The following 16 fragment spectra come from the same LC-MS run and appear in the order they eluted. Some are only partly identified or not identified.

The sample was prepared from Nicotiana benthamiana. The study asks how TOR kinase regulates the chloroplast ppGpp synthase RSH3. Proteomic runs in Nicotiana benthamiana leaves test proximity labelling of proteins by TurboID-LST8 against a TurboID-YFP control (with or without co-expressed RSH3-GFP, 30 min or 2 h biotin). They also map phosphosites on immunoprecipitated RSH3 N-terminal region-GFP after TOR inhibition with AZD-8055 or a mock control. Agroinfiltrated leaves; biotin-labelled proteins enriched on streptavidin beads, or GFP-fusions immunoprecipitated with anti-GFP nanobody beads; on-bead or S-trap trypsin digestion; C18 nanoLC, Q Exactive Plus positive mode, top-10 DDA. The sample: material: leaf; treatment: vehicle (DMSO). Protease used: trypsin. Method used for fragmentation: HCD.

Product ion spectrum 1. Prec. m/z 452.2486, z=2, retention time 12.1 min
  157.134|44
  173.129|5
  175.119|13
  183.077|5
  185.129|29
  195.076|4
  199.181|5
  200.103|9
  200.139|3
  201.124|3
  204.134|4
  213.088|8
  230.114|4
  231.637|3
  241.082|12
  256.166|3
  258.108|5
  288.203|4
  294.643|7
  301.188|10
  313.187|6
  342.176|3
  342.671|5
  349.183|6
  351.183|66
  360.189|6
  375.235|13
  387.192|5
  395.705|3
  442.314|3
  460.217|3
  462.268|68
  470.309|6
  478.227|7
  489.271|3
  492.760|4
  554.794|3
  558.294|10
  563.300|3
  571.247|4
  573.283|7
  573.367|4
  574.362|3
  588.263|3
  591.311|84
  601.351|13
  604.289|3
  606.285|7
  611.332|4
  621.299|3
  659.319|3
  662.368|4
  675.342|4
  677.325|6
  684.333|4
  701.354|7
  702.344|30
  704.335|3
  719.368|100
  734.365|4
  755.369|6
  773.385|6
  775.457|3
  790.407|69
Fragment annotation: 288.203 is y2 +RL | 375.235 is y3 +S | 462.268 is y4 +S | 231.637 is y4++ | 591.311 is y5 +E | 719.368 is y6 +Q | 360.189 is y6++ | 790.407 is y7 +A | 395.705 is y7++ | 185.129 is b2 +LA | 313.187 is b3 +Q | 701.354 is y6-H2O | 702.344 is y6-NH3 | 351.183 is y6-H2O++ | 773.385 is y7-NH3 | 387.192 is y7-NH3++ | 755.369 is b7-NH3 | 157.134 is a2 | 200.103 is int(AQ) | 230.114 is int(QE-CO) | 258.108 is int(QE) | 460.217 is int(ESSR)
Shortlist:
- LAQESSRL (0.99)

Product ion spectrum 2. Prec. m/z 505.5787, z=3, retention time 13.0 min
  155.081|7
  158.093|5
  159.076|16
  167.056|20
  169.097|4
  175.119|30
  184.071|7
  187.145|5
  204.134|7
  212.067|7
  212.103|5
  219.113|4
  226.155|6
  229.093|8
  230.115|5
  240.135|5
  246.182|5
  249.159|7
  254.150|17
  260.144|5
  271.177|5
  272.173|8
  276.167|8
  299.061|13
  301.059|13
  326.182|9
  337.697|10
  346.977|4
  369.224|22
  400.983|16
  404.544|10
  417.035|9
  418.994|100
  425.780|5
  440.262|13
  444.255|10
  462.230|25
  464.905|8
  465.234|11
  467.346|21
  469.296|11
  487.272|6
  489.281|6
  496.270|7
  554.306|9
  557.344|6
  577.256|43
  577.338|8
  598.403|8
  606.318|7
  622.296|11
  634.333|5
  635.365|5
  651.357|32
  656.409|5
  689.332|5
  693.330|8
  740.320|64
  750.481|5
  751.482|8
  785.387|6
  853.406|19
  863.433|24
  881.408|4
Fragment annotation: 175.119 is y1 +R | 272.173 is y2 +P | 369.224 is y3 +P | 440.262 is y4 +A | 554.306 is y5 +N | 651.357 is y6 +P | 326.182 is y6++ | 863.433 is y8 +PD | 496.270 is y9++ +K | 229.093 is b2 +NN | 158.093 is y1-NH3 | 634.333 is y6-NH3 | 212.067 is b2-NH3
Shortlist:
- NNYMKPDPNAPPR with an M+1 precursor (0.99)

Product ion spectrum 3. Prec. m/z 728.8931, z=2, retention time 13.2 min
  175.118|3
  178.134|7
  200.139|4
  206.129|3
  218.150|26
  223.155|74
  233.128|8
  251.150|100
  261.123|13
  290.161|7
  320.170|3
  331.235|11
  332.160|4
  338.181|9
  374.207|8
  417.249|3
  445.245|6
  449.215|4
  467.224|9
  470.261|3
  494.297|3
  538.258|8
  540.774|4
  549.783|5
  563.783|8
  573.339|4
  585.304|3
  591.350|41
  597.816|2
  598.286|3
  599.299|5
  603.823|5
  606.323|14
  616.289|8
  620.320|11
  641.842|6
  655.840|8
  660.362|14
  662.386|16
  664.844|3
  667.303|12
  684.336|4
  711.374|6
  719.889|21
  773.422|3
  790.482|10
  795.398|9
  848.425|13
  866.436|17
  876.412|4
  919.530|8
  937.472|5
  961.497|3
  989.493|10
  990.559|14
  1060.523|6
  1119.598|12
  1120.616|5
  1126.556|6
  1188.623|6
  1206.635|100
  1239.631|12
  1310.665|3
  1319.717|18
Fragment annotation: -
Shortlist: unassigned

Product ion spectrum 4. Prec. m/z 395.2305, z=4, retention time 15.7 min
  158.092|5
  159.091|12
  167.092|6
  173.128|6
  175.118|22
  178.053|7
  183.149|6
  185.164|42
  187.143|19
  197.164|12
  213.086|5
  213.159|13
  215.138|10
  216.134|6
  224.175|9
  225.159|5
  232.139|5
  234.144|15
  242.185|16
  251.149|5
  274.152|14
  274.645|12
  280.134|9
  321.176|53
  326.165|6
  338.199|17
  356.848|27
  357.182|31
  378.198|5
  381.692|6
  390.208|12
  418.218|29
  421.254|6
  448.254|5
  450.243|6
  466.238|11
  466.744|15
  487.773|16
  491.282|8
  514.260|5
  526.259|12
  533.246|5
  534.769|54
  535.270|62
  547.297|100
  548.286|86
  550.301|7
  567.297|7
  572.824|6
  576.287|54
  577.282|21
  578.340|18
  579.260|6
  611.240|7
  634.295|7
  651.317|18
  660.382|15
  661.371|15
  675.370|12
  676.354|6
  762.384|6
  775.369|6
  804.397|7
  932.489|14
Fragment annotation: 234.144 is y2 +SK | 321.176 is y3 +S | 491.282 is y5 +GI | 213.159 is b2 +VL | 487.773 is b8++ | 572.824 is b10++ +IG | 216.134 is y2-H2O | 421.254 is b7-H2O++ | 185.164 is a2
Shortlist:
- VLKQVH(cam)PDIGISSK (0.20)
- VLK(cam)QVHPDIGISSK (0.10)
Positional isomers that this scan does not fully resolve.

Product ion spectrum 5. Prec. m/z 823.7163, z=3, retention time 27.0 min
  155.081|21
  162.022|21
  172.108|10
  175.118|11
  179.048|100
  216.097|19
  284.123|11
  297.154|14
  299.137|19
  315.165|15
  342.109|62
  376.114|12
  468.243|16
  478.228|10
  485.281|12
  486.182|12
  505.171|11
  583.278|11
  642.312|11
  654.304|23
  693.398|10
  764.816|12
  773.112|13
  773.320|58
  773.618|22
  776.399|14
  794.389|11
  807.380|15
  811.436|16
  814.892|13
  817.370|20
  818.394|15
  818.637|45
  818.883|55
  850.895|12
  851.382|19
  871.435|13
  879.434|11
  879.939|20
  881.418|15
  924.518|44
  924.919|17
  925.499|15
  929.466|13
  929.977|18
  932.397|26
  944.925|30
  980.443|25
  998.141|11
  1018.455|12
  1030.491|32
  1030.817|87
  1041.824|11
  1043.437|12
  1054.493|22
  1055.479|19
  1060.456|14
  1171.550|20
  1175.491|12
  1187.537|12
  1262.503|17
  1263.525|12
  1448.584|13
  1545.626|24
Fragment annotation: 468.243 is y4 | 583.278 is y5 +D | 654.304 is y6 +A | 817.370 is y7 +Y | 932.397 is y8 +D | 1060.456 is y9 +Q | 1175.491 is y10 +D | 1262.503 is y11 +S | 1448.584 is y13 +GE | 1545.626 is y14 +P | 773.320 is y14++ | 811.436 is b8 | 924.518 is b9 +L | 1043.437 is y9-NH3 | 764.816 is y14-NH3++ | 794.389 is b8-NH3 | 818.394 is b16-NH3++ | 284.123 is int(PGE) | 486.182 is int(PGESD)
Shortlist:
- GKAPISQ(deam)QLPGESDQDYADFSSK (0.45)
- GKAPISQQ(deam)LPGESDQDYADFSSK (0.45)
Positional isomers that this scan does not fully resolve.

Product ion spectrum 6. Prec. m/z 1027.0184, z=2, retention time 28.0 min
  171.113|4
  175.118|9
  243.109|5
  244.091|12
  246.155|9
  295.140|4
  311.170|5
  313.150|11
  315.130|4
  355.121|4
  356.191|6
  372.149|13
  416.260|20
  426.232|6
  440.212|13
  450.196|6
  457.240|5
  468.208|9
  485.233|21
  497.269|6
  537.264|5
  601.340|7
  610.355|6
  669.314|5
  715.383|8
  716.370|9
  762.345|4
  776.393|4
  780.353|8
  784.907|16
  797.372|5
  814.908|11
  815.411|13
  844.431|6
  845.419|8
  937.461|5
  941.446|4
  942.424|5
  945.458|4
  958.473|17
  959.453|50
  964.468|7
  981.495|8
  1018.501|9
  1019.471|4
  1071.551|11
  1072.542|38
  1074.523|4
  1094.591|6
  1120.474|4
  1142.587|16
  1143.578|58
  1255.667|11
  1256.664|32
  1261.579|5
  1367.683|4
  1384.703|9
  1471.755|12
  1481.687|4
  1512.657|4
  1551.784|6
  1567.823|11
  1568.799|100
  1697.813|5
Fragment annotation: 175.118 is y1 +R | 246.155 is y2 +A | 416.260 is y4 +GL | 601.340 is y6 +AN | 716.370 is y7 +N(deam) | 845.419 is y8 +E | 959.453 is y9 +N | 1072.542 is y10 +I | 1143.578 is y11 +A | 1256.664 is y12 +L | 1384.703 is y13 +Q | 1471.755 is y14 +S | 1568.799 is y15 +P | 784.907 is y15++ | 1697.813 is y16 +E | 171.113 is b2 +IG | 356.191 is b4 +AN | 485.233 is b5 +E | 669.314 is b7 +PS | 797.372 is b8 +Q | 981.495 is b10 +LA | 1094.591 is b11 +I | 941.446 is y9-H2O | 942.424 is y9-NH3 | 1367.683 is y13-NH3 | 1551.784 is y15-NH3 | 776.393 is y15-NH3++ | 468.208 is b5-NH3 | 780.353 is b8-NH3 | 964.468 is b10-NH3 | 457.240 is a5 | 1018.501 is precursor-NH3++ | 243.109 is int(GAN) | 244.091 is int(NE) | 295.140 is int(PSQ-H2O) | 313.150 is int(PSQ) | 315.130 is int(ANE) | 372.149 is int(GANE) | 426.232 is int(PSQL) | 497.269 is int(PSQLA) | 610.355 is int(PSQLAI)
Shortlist:
- IGANEPSQLAINEN(deam)ANGLAR (0.50)
- IGANEPSQLAINENAN(deam)GLAR (0.25)
- IGANEPSQLAIN(deam)ENANGLAR (0.25)
Positional isomers that this scan does not fully resolve.

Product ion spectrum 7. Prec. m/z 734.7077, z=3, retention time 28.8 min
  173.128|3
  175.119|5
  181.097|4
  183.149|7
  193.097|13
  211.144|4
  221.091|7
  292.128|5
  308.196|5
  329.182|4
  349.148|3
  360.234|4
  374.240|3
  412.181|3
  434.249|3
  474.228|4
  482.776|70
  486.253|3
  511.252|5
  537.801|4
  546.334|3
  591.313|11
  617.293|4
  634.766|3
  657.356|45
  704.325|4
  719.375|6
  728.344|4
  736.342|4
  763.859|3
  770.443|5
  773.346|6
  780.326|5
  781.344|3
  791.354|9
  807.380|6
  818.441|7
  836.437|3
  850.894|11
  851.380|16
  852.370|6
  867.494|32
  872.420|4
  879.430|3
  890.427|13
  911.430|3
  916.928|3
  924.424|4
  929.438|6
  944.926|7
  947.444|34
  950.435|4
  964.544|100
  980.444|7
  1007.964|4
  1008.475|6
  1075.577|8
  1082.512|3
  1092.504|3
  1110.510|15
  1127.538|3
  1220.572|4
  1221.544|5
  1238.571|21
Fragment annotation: 374.240 is y3 +QVK | 657.356 is y6 +PAD | 329.182 is y6++ | 770.443 is y7 +L | 867.494 is y8 +P | 434.249 is y8++ | 964.544 is y9 +P | 482.776 is y9++ | 486.253 is b4 | 617.293 is b5 +M | 704.325 is b6 +S | 791.354 is b7 +S | 890.427 is b8 +V | 947.444 is b9 +G | 474.228 is b9++ | 1110.510 is b10 +Y | 1238.571 is b11 +Q | 1075.577 is y10-NH3 | 537.801 is y10-H2O++ | 773.346 is b7-H2O | 872.420 is b8-H2O | 929.438 is b9-H2O | 1092.504 is b10-H2O | 1221.544 is b11-NH3 | 1082.512 is a10 | 183.149 is int(PL-CO) | 193.097 is int(GY-CO) | 211.144 is int(PL) | 221.091 is int(GY) | 292.128 is int(YQ) | 308.196 is int(PPL) | 349.148 is int(GYQ) | 412.181 is int(PADQ) | 511.252 is int(PADQV) | 591.313 is int(PPLPAD)
Shortlist:
- KELDMSSVGYQPPLPADQVK (0.75)

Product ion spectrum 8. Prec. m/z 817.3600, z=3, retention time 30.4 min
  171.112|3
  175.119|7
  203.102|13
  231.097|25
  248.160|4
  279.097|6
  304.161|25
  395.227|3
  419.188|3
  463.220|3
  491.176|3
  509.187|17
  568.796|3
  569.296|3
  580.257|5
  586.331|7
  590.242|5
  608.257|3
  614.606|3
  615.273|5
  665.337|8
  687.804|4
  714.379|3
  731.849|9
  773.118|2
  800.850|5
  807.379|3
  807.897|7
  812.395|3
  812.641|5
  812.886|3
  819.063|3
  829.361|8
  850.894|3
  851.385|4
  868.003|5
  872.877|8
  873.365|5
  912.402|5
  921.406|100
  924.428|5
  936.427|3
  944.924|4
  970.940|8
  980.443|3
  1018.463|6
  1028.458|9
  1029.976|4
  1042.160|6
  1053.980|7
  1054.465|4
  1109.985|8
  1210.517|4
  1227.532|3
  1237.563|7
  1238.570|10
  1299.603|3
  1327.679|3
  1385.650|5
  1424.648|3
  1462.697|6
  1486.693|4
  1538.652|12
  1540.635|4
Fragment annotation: 175.119 is y1 +R | 304.161 is y2 +E | 419.188 is y3 +D | 1227.532 is y10 | 687.804 is y11++ +F | 800.850 is y13++ +PE | 829.361 is y14++ +G | 872.877 is y15++ +S | 921.406 is y16++ +P | 970.940 is y17++ +V | 1028.458 is y18++ +D | 1109.985 is y19++ +Y | 231.097 is b2 +TE | 509.187 is b4 +YD | 608.257 is b5 +V | 1210.517 is y10-NH3 | 912.402 is y16-H2O++ | 491.176 is b4-H2O | 590.242 is b5-H2O | 203.102 is a2 | 580.257 is a5 | 279.097 is int(YD) | 615.273 is int(PSGPEF)
Shortlist:
- TEYDVPSGPEFPGYYGRDDER with an M+1 precursor (0.99)

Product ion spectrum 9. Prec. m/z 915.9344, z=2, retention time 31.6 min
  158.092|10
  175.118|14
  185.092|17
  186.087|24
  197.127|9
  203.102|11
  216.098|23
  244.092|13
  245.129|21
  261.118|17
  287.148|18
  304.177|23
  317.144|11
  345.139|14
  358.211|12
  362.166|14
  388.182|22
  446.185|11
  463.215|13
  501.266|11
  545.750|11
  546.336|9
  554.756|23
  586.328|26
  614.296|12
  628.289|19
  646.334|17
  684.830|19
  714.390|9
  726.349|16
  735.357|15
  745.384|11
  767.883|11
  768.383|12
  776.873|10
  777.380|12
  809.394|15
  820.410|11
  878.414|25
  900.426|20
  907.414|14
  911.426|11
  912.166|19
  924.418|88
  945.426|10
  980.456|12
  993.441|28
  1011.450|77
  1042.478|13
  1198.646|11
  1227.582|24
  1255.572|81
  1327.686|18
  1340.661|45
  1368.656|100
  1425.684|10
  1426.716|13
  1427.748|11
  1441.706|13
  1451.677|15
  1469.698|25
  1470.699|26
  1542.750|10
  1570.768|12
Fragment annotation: 261.118 is y3 +NAG | 362.166 is y4 +T | 463.215 is y5 +T | 820.410 is y8 +PFL | 304.177 is b2 +FR | 646.334 is b6 | 809.394 is b7 +Y | 924.418 is b8 +D | 1011.450 is b9 +S | 554.756 is b10++ +P | 1255.572 is b11 +F | 628.289 is b11++ | 1368.656 is b12 +L | 684.830 is b12++ | 1469.698 is b13 +T | 735.357 is b13++ | 1570.768 is b14 +T | 878.414 is b16++ +NA | 244.092 is y3-NH3 | 345.139 is y4-NH3 | 446.185 is y5-NH3 | 287.148 is b2-NH3 | 993.441 is b9-H2O | 545.750 is b10-H2O++ | 1451.677 is b13-H2O | 726.349 is b13-H2O++ | 776.873 is b14-H2O++ | 1227.582 is a11 | 1340.661 is a12 | 1441.706 is a13 | 1542.750 is a14 | 907.414 is precursor-NH3++ | 158.092 is int(NA-CO) | 185.092 is int(PS) | 186.087 is int(NA) | 203.102 is int(TT) | 216.098 is int(TN) | 245.129 is int(PF) | 317.144 is int(TTN) | 358.211 is int(PFL) | 388.182 is int(TTNA) | 777.380 is b14-H2O++ iso1 | 1470.699 is b13 iso1
Shortlist:
- FRPSSAYDSPFLTTNAG (0.99)

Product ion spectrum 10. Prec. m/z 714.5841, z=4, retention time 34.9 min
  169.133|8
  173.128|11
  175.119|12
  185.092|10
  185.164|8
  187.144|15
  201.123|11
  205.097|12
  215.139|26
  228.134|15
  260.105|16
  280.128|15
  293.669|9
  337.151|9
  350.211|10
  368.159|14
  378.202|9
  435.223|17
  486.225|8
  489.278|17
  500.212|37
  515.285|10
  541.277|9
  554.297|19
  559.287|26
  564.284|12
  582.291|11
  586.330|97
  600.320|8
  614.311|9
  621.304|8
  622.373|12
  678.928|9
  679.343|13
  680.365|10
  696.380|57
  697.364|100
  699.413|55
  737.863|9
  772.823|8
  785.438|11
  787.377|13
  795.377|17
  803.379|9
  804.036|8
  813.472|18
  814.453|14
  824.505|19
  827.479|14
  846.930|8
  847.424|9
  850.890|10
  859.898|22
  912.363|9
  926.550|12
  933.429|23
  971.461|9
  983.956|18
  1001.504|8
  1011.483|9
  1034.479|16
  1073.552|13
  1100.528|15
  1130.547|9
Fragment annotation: 622.373 is y5 | 785.438 is y6 +Y | 1001.504 is y8 +SE | 1130.547 is y9 +E | 737.863 is y12++ +SEK | 795.377 is y13++ +D | 859.898 is y14++ +E | 933.429 is y15++ +F | 983.956 is y16++ +T | 1034.479 is y17++ +T | 804.036 is y21+++ | 185.092 is b2 +PS | 559.287 is b6 | 787.377 is b8 +PM | 850.890 is y14-H2O++ | 541.277 is b6-H2O | 971.461 is b10-H2O
Shortlist:
- PSLFGGPMTTFEDSEKESEYGYVRK with an M+1 precursor (0.99)

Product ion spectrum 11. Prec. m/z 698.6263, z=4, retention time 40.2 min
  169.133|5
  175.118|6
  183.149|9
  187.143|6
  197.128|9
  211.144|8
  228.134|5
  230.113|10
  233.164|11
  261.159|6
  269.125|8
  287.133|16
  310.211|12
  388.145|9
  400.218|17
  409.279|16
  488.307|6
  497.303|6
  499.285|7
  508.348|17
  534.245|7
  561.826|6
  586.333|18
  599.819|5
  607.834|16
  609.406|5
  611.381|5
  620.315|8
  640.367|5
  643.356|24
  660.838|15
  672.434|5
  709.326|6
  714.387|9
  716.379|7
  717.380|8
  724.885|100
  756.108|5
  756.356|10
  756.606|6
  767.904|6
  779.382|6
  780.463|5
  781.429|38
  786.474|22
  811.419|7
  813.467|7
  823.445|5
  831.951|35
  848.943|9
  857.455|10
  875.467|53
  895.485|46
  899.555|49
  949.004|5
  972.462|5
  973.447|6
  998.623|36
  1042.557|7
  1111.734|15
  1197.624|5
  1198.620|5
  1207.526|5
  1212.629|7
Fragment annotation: 620.315 is y5 | 607.834 is y10++ | 643.356 is y11++ +A | 724.885 is y12++ +Y | 781.429 is y13++ +L | 831.951 is y14++ +T | 875.467 is y15++ +S | 949.004 is y16++ +F | 197.128 is b2 +VP | 310.211 is b3 +I | 409.279 is b4 +V | 508.348 is b5 +V | 780.463 is b8 +TGN | 895.485 is b9 +D | 1042.557 is b10 +F | 1197.624 is y10-NH3 | 716.379 is y12-NH3++ | 823.445 is y14-NH3++ | 1212.629 is b12-H2O | 169.133 is a2 | 183.149 is int(PI-CO) | 211.144 is int(PI) | 388.145 is int(TGND) | 1198.620 is y10-NH3 iso1
Shortlist:
- VPIVVTGNDFSTLYAPLIRDGRMEK (0.75)

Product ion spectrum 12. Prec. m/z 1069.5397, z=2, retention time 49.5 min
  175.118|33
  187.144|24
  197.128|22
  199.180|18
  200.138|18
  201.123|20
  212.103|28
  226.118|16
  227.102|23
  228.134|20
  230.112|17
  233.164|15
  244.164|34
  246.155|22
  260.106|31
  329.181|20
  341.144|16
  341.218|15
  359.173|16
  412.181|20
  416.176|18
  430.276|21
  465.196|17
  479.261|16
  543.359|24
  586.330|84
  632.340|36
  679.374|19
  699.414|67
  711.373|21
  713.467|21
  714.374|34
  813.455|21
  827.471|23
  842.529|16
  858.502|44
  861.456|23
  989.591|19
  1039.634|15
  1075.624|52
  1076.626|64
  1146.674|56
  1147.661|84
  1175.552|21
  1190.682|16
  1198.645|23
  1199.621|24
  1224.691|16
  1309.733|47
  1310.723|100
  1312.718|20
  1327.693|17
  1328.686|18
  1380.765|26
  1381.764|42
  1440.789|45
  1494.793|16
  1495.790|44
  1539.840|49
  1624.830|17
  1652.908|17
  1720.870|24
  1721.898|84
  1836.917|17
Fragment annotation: 175.118 is y1 +R | 246.155 is y2 +A | 430.276 is y4 +AL | 543.359 is y5 +L | 713.467 is y7 +GL | 1075.624 is y10 +SFQ | 1146.674 is y11 +A | 1309.733 is y12 +Y | 1380.765 is y13 +A | 1495.790 is y14 +N(deam) | 1624.830 is y15 +E | 1721.898 is y16 +P | 861.456 is y16++ | 1836.917 is y17 +D | 230.112 is b3 +ASA | 416.176 is b5 +AD | 212.103 is b3-H2O | 1076.626 is y10 iso1 | 1381.764 is y13 iso1
Shortlist:
- ASAADPEN(deam)AYASFQGLLALAR with an M+1 precursor (0.90)

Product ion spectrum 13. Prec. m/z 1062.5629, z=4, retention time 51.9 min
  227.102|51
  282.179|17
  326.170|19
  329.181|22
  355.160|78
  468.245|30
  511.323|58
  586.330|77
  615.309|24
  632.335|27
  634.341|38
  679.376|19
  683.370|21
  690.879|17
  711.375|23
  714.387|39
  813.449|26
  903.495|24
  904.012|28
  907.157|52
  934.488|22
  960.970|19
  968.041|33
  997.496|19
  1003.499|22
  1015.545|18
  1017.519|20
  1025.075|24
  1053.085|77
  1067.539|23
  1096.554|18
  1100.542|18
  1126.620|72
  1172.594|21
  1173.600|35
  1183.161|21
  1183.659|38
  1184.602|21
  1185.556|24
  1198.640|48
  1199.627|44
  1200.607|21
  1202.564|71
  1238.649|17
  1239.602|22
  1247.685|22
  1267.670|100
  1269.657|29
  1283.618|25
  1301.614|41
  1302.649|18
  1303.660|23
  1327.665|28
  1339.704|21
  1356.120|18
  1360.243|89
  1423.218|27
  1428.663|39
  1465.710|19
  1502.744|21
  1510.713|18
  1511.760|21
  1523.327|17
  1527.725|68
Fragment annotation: 934.488 is y9 | 1267.670 is y12 +PHV | 634.341 is y12++ | 690.879 is y13++ +L | 968.041 is y18++ | 1053.085 is y20++ +GL | 1126.620 is y21++ +F | 1183.161 is y22++ +L | 1360.243 is y25++ +PEQ | 907.157 is y25+++ | 1015.545 is y28+++ +PEV | 683.370 is b8 | 1202.564 is b12 | 1428.663 is b14 +PE | 1527.725 is b15 +V | 1510.713 is b15-NH3 | 326.170 is int(PEV) | 355.160 is int(PEQ) | 468.245 is int(PEQL) | 615.309 is int(PEQLF) | 1183.659 is y22++ iso1
Shortlist:
- LGGAGLDVFENEPEVPEQLFGLENVVLLPHVGSGTVETRK with an M+1 precursor (0.90)

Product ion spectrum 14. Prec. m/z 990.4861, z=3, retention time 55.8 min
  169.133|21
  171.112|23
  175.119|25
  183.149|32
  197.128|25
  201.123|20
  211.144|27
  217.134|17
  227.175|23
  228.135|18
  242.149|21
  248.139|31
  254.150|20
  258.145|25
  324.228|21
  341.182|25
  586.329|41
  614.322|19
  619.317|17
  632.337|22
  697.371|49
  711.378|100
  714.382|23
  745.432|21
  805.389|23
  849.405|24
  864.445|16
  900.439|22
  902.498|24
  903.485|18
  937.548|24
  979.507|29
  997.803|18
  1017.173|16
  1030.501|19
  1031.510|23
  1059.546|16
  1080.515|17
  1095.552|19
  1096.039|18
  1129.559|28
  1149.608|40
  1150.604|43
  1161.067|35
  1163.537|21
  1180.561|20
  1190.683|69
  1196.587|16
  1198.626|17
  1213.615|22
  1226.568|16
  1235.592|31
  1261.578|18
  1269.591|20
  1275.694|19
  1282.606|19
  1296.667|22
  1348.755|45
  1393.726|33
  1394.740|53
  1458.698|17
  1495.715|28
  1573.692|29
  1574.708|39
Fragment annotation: 979.507 is y8 | 1149.608 is y10 +GL | 1296.667 is y11 +F | 1393.726 is y12 +P | 697.371 is y12++ | 1235.592 is y21++ | 1030.501 is b9 | 1129.559 is b10 +V | 1458.698 is b13 +EEA | 1573.692 is b14 +D | 1180.561 is b21-H2O++ | 1031.510 is b9 iso1 | 1150.604 is y10 iso1 | 1394.740 is y12 iso1 | 1574.708 is b14 iso1
Shortlist:
- DGPVQFEKEVEEADPFGLDQFLTEVK with an M+3 precursor (0.90)

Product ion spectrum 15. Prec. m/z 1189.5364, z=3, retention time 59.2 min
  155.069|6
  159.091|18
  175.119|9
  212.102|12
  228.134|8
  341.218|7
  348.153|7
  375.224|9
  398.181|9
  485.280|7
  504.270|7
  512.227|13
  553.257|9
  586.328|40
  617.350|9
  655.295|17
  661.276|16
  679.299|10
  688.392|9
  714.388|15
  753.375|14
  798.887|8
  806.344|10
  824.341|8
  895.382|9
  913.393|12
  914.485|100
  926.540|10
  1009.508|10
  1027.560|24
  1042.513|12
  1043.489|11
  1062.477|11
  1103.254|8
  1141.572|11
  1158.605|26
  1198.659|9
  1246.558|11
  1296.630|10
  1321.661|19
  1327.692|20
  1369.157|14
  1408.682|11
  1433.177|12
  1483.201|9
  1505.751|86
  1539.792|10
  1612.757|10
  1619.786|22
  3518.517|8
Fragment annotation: 375.224 is y3 +DLK | 504.270 is y4 +E | 617.350 is y5 +I | 688.392 is y6 +A | 914.485 is y8 +PE | 1027.560 is y9 +L | 1158.605 is y10 +M | 1321.661 is y11 +Y | 1408.682 is y12 +S | 1505.751 is y13 +P | 753.375 is y13++ | 1619.786 is y14 +N | 679.299 is b6 | 913.393 is b8 +YA | 1141.572 is y10-NH3 | 661.276 is b6-H2O | 824.341 is b7-H2O | 895.382 is b8-H2O | 212.102 is int(NP) | 348.153 is int(PSY) | 398.181 is int(WNP) | 655.295 is int(PEAIED) | 159.091 is imm. W
Shortlist:
- STFDDLYAYEIDDPN(deam)WNPSYMLPEAIEDLK with an M+1 precursor (0.50)
- STFDDLYAYEIDDPNWNPSYMLPEAIEDLK with an M+2 precursor (0.30)
- STFDDLYAYEIDDPNWN(deam)PSYMLPEAIEDLK with an M+1 precursor (0.10)
A deamidated peptide is hard to tell from a heavier isotope of the unmodified one.

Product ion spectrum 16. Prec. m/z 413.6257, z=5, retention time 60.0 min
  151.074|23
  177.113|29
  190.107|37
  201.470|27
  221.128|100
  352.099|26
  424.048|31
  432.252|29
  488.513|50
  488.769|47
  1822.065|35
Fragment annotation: -
Shortlist: no reliable match